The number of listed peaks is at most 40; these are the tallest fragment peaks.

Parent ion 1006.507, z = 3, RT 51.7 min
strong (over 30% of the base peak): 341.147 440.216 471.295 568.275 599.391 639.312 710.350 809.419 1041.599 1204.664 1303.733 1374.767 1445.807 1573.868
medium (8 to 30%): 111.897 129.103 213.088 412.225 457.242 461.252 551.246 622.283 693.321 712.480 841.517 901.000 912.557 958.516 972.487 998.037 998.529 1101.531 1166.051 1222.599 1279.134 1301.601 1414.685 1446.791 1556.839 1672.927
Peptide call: unassigned
Neutral mass: 3016.499 Da

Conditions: Species in the dataset: Nitratidesulfovibrio vulgaris str. Hildenborough and Methanococcus maripaludis S2. Sample details: material: whole cells; medium: CCMA medium, anaerobic, 37 °C; time: stationary phase. The digestion used trypsin. Instrument: Orbitrap Exploris 480; fragmentation: HCD.